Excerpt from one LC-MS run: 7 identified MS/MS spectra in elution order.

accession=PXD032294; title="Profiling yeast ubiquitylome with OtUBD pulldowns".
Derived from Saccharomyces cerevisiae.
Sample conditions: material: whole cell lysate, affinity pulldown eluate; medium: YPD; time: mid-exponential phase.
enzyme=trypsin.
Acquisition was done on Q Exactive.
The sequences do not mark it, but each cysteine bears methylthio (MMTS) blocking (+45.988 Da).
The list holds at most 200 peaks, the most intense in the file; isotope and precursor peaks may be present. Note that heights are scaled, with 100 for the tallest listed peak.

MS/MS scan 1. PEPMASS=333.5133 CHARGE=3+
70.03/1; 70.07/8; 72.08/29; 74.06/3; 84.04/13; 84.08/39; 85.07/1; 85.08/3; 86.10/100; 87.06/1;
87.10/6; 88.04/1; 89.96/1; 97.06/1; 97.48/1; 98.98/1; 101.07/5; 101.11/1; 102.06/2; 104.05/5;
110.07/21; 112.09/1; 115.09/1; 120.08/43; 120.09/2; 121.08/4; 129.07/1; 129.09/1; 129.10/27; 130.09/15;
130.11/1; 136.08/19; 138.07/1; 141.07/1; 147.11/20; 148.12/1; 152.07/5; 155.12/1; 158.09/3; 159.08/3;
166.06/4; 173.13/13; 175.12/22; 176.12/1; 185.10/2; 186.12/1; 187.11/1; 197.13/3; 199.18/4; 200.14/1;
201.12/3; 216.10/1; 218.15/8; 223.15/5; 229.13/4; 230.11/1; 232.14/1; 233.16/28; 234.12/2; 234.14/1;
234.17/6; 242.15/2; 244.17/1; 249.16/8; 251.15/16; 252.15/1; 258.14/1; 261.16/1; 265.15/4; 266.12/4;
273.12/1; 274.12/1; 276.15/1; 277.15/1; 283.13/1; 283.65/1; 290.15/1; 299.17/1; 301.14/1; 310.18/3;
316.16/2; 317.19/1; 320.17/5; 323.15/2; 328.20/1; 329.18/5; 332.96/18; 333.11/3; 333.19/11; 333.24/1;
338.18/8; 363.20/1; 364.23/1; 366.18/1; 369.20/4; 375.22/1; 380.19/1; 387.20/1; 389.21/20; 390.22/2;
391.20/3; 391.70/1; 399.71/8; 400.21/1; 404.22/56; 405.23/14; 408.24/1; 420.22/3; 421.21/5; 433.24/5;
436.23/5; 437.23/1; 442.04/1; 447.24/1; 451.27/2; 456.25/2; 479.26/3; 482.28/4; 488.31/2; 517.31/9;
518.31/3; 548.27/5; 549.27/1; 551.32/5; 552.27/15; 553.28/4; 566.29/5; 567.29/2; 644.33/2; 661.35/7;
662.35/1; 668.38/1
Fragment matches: 74.06 y1++ | 84.04 imm. Q-NH3 | 84.08 imm. K-NH3 | 85.08 imm. K-NH3 M+1 | 86.10 imm. L/I | 87.10 imm. L/I M+1 | 88.04 imm. D | 101.07 imm. Q | 101.11 imm. K | 110.07 imm. H | 129.10 y1-H2O | 130.09 y1-NH3 | 130.11 y1-H2O M+1 | 147.11 y1 | 148.12 y1 M+1 | 173.13 a2 | 200.14 y2-H2O | 201.12 b2 | 218.15 y2 | 266.12 y5-NH3++ | 283.65 b5++ | 320.17 b3-H2O | 328.20 y3-H2O | 329.18 y3-NH3 | 338.18 b3 | 364.23 int(LHL) | 366.18 int(HLD) | 399.71 y7++ | 400.21 y7++ M+1 | 433.24 y4 | 447.24 y8-H2O++ | 451.27 b4 | 456.25 y8++ | 479.26 int(LHLD) | 548.27 y5 | 549.27 y5 M+1 | 566.29 b5 | 644.33 y6-NH3 | 661.35 y6 | 662.35 y6 M+1
Possible peptides:
- SLHLDSQAK | 0.99

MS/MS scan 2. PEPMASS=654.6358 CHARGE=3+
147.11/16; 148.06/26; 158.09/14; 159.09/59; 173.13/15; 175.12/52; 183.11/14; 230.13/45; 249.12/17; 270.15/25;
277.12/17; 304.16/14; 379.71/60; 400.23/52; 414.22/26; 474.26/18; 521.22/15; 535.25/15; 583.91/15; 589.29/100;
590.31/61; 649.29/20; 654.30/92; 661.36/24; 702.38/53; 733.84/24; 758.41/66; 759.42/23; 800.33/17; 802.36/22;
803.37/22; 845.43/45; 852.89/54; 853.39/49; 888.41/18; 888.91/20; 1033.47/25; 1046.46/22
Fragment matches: 158.09 y1-NH3 | 159.09 imm. W | 175.12 y1 | 230.13 a2 | 400.23 y3 | 733.84 y12++ | 800.33 y6 | 802.36 y13++ | 852.89 y14++ | 853.39 y14++ M+1 | 888.41 y15++ | 888.91 y15++ M+1 | 1046.46 b9-NH3
Possible peptides:
- WATHGRPEQVNCHPQR | 0.90

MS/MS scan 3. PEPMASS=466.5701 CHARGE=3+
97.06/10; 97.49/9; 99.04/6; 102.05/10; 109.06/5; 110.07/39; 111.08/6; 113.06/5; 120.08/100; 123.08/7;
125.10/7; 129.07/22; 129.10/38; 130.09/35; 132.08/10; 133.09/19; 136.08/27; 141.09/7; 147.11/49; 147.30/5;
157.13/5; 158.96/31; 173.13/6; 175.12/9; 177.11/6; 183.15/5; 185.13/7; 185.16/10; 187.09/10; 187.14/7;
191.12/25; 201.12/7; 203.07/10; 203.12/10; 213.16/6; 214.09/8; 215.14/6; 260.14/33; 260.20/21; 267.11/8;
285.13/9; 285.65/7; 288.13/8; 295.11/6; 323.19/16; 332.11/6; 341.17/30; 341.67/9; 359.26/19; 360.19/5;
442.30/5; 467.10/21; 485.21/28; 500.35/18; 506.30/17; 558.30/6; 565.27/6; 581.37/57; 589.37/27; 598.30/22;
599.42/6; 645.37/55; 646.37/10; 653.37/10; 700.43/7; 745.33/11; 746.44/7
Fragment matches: 102.05 imm. E | 110.07 imm. H | 120.08 imm. F | 129.10 y1-H2O | 130.09 y1-NH3 | 147.11 y1 | 191.12 a2 | 260.20 y2 | 359.26 y3 | 360.19 int(M(ox)VL) | 442.30 y4-CH4SO | 485.21 b4 | 506.30 y4 | 589.37 y5-CH4SO | 598.30 b5 | 653.37 y5 | 745.33 b6
Possible peptides:
- AFHELM(ox)FM(ox)VLK | 0.99

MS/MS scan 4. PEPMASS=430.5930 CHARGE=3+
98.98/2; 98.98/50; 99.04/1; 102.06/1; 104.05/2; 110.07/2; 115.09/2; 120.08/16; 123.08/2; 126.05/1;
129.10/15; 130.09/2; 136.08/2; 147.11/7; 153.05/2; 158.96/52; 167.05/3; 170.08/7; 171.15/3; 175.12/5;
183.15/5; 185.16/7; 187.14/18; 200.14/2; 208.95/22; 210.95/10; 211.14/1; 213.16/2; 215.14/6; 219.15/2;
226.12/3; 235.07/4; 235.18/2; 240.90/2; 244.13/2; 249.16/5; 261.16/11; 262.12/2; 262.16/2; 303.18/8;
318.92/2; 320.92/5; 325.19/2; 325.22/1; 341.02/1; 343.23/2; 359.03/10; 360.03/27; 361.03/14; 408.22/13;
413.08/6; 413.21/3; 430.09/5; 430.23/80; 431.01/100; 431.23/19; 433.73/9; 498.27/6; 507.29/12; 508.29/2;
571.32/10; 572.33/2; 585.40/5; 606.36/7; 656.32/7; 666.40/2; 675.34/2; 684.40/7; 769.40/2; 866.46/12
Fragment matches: 104.05 imm. M | 120.08 imm. F | 129.10 y1-H2O | 130.09 y1-NH3 | 147.11 y1 | 244.13 y2-NH3 | 261.16 y2 | 262.16 y2 M+1 | 325.22 b3-H2O | 343.23 b3 | 408.22 y3 | 507.29 y4 | 508.29 y4 M+1 | 571.32 b5 | 572.33 b5 M+1 | 606.36 y5 | 666.40 b6-H2O | 684.40 b6
Possible peptides:
- TKLPMIVVFNK | 0.99

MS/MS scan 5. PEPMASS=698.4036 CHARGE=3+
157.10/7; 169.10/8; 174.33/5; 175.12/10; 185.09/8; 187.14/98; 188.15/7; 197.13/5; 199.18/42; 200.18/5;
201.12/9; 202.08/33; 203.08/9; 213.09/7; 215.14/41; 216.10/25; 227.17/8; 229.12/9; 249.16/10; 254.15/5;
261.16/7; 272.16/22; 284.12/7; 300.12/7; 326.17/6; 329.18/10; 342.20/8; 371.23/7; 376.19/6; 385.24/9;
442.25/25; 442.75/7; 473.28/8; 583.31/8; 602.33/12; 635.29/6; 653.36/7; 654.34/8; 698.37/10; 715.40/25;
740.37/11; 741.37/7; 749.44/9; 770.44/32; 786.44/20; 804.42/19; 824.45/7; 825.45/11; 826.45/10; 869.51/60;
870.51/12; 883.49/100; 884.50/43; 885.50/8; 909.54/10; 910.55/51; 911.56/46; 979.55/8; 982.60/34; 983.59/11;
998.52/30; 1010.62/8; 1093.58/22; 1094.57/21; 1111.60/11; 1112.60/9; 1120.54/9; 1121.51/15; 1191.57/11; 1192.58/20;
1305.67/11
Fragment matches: 175.12 y1 | 284.12 int(DPA) | 326.17 int(LDP) | 342.20 int(ILD) | 442.25 y8++ | 442.75 y8++ M+1 | 473.28 y4 | 602.33 y5 | 653.36 b6-H2O | 654.34 b6-NH3 | 715.40 y6 | 770.44 b7 | 786.44 y7 | 869.51 b8 | 870.51 b8 M+1 | 883.49 y8 | 982.60 b9 | 998.52 y9 | 1093.58 y10-H2O | 1094.57 y10-H2O M+1 | 1111.60 y10 | 1112.60 y10 M+1
Possible peptides:
- KLVNESVVILDPALENALR | 0.99

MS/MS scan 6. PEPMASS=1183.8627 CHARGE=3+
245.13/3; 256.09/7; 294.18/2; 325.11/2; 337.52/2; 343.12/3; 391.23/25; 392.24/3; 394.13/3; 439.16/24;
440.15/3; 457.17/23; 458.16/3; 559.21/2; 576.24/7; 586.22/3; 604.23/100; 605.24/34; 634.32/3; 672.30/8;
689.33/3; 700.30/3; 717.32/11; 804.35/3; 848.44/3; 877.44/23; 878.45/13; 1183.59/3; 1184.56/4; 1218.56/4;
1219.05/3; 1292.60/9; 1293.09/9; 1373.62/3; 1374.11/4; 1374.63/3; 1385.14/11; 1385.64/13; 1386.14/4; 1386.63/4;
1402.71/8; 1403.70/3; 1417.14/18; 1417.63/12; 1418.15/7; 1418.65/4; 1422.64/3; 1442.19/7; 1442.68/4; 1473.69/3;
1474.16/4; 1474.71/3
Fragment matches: 245.13 int(PF) | 256.09 b3 | 294.18 y2 | 325.11 b4-H2O | 343.12 b4 | 391.23 y3 | 392.24 y3 M+1 | 439.16 b5-H2O | 440.15 b5-H2O M+1 | 457.17 b5 | 576.24 a6 | 586.22 b6-H2O | 604.23 b6 | 605.24 b6 M+1 | 634.32 y5 | 700.30 b7-NH3 | 717.32 b7 | 804.35 b8 | 848.44 y15++ | 877.44 y8 | 878.45 y8 M+1 | 1218.56 y21++ | 1219.05 y21++ M+1 | 1373.62 y23++ | 1374.11 y23++ M+1 | 1385.14 y24-CH4SO++ | 1385.64 y24-CH4SO++ M+1 | 1386.14 y24-CH4SO++ M+2 | 1402.71 y13 | 1417.14 y24++ | 1417.63 y24++ M+1 | 1473.69 y25++
Possible peptides:
- (pyro)-QGSSNFISYFDDM(ox)SFEHRPSILDGSVNEPFK | 0.90

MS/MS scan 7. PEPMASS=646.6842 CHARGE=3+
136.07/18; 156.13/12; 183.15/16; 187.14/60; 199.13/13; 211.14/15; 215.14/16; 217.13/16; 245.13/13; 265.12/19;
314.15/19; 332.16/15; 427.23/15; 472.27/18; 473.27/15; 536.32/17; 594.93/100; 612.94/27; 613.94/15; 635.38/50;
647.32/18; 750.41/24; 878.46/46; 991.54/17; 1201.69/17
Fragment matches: 136.07 imm. Y | 265.12 a2 | 314.15 int(PFS-H2O) | 332.16 int(PFS) | 536.32 y4 | 635.38 y5 | 750.41 y6 | 878.46 y7 | 991.54 y8 | 1201.69 y10
Possible peptides:
- EYPFSIPILQDVTFLR | 0.90